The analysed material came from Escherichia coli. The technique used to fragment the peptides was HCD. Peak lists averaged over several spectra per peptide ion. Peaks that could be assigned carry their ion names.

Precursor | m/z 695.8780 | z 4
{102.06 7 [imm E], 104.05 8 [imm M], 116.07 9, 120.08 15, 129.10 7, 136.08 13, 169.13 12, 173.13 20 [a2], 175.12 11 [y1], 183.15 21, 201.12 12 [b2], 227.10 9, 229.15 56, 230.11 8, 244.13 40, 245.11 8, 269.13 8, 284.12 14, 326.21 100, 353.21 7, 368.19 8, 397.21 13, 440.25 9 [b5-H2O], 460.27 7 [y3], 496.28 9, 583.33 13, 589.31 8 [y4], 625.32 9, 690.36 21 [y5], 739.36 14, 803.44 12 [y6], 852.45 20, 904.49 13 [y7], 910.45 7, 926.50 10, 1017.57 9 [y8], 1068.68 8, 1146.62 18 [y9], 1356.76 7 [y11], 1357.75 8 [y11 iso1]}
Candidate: SLGSLPVVPLSMENPIELTLTEWVR
Conf.: fairly confident, 90%
Share of listed intensity explained: 28% | Backbone bonds with an ion: 10 of 24 | Protein: Recombination-associated protein RdgC (rdgC, P36767) | Location: 157-181 | Taxon: Escherichia coli | Order taken from the database: S1-L2, G3-N14, P15-I16, W23-V24